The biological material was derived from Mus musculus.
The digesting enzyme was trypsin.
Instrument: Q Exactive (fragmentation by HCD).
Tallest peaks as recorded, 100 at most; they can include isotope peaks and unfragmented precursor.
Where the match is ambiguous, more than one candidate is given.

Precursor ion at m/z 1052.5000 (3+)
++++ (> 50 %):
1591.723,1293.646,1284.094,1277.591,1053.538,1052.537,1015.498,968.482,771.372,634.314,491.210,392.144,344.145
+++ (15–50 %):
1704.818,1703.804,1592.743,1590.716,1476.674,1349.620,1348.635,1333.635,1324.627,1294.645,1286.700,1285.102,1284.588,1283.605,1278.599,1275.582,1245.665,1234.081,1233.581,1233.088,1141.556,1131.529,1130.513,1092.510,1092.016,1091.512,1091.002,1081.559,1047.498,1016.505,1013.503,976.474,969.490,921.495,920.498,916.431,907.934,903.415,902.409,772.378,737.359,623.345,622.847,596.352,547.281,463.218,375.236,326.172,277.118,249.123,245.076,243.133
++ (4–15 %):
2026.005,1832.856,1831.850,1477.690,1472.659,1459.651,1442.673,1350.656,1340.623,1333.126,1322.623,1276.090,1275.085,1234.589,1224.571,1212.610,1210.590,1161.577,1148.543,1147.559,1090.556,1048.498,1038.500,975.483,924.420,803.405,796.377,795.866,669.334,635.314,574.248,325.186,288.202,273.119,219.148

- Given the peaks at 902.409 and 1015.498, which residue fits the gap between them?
  Peak-to-peak difference 113.089; matches leucine or isoleucine (L/I), residue mass 113.084.

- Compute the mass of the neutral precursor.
  3154.478 Da, i.e. (m/z − 1.00728) × 3.

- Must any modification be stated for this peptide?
  Nope.

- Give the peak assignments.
  288.202 y2 +IR; 375.236 y3 +S; 547.281 y5 +GD; 634.314 y6 +S; 771.372 y7 +H; 902.409 y8 +M; 1015.498 y9 +L; 1130.513 y10 +D; 1277.591 y11 +F; 1348.635 y12 +A; 1476.674 y13 +Q; 1590.716 y14 +N; 795.866 y14^2+; 1703.804 y15 +I; 1831.850 y16 +Q; 916.431 y16^2+; 1047.498 y18^2+ +FD; 1091.002 y19^2+ +S; 1147.559 y20^2+ +L; 1233.088 y22^2+ +GN; 1283.605 y23^2+ +T; 1333.126 y24^2+ +V; 344.145 b3 +VDE; 491.210 b4 +F; 975.483 b9; 1324.627 b12 +SFD; 1333.635 b24^2+; 1459.651 y13-NH3; 907.934 y16-NH3^2+; 1038.500 y18-H2O^2+; 1224.571 y22-NH3^2+; 1275.085 y23-NH3^2+; 463.218 a4; 245.076 int DE; 249.123 int EF-CO; 273.119 int TGN; 277.118 int EF; 392.144 int DEF; 635.314 y6 isotope; 772.378 y7 isotope; 903.415 y8 isotope; 1016.505 y9 isotope; 1091.512 y19^2+ isotope; 1092.016 y19^2+ 2nd isotope; 1092.510 y19^2+ 3rd isotope; 1233.581 y22^2+ isotope; 1234.081 y22^2+ 2nd isotope; 1234.589 y22^2+ 3rd isotope; 1278.599 y11 isotope; 1477.690 y13 isotope; 1591.723 y14 isotope; 1704.818 y15 isotope; 1832.856 y16 isotope

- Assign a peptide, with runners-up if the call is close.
  VDEFVTGNLSFDQINQAFDLMHSGDSIR
Reliability: 99%

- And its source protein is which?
  Alcohol dehydrogenase class-3 (Adh5, P28474), residues 342 to 369.

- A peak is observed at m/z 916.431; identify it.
  m/z 916.431 represents y16^2+, namely the last 16 residues (QINQAFDLMHSGDSIR), charge 2+.